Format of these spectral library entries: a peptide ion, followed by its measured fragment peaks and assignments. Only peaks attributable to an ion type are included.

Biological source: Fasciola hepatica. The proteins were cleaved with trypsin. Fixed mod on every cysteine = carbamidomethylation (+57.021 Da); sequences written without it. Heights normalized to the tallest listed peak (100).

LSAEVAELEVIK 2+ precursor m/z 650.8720
[173.130]=6 [a2], [183.114]=5 [b2-18], [201.085]=4 [int AE], [201.123]=7 [b2], [254.150]=11 [b3-18], [260.199]=5 [y2]
[272.160]=3 [b3], [288.119]=7 [int SAE], [300.157]=4 [int AEV], [342.204]=3 [int LEV], [359.259]=4 [y3], [373.209]=4 [a4]
[387.188]=9 [int SAEV], [401.204]=17 [b4], [472.279]=5 [a5], [488.306]=9 [y4], [500.271]=9 [b5], [571.311]=4 [b6]
[601.397]=6 [y5], [641.857]=4 [precursor-18^2], [730.432]=27 [y6], [801.472]=100 [y7], [900.550]=30 [y8], [1029.581]=20 [y9]
[1041.561]=3 [b10], [1100.620]=39 [y10], [1187.662]=14 [y11]
Estimated confidence: 99%

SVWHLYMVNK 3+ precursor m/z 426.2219
[159.114]=48 [a2], [187.110]=16 [b2], [261.152]=4 [y2], [324.143]=34 [int WH], [360.225]=8 [y3], [437.232]=14 [int WHL]
[491.273]=9 [y4], [537.268]=13 [y8-17^2], [595.307]=8 [y9^2], [654.328]=13 [y5], [767.404]=27 [y6], [917.420]=4 [b7]
[1090.566]=100 [y8]
Estimated confidence: 99%

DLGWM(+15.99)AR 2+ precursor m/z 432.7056
[201.121]=31 [a2], [229.114]=14 [b2], [286.140]=3 [b3], [318.654]=2 [y5^2], [393.192]=10 [y3], [423.699]=3 [precursor-18^2]
[561.264]=1 [y4-18], [572.294]=15 [y5-64], [579.277]=9 [y4], [619.269]=1 [y5-17], [636.290]=100 [y5], [749.377]=2 [y6]
Estimated confidence: 95%